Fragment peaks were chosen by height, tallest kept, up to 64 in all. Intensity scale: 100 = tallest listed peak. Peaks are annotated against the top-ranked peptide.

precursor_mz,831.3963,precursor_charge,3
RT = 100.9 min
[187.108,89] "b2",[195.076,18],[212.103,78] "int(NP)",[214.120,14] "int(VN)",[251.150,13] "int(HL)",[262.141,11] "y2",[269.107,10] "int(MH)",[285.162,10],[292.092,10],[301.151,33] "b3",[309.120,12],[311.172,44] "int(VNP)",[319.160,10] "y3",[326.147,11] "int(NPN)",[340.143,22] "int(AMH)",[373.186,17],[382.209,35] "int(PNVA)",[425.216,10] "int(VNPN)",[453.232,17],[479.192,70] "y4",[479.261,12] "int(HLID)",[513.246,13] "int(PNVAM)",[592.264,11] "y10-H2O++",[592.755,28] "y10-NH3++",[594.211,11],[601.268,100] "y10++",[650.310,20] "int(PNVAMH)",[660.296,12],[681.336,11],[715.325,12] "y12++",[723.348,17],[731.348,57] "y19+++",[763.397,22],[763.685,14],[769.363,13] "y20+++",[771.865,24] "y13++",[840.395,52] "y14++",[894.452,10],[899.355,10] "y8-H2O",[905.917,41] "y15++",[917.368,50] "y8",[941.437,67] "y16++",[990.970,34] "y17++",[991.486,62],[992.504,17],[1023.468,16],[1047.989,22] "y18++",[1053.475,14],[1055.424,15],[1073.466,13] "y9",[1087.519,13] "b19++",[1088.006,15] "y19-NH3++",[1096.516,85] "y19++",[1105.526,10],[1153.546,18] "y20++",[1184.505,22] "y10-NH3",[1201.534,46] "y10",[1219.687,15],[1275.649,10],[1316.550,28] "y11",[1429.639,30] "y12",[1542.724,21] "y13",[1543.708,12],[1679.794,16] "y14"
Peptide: SVNPNVAMHLIDQRPPEDC(cam)GDK, secure, 99%
Elemental formula: C103H166N32O36S2
Calculated monoisotopic mass: 2491.1584 Da
Cleavages seen: 16 of 21
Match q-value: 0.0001
Precursor neutral mass: 2491.167 Da
Order not shown by the fragments: S1-V2, P15-D18, D21-K22

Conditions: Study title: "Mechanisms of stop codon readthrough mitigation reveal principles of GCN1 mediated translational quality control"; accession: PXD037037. Species in the dataset: Caenorhabditis elegans and Homo sapiens. Enzyme used for proteolysis: trypsin. Mass spectrometer Q Exactive HF, fragmentation HCD.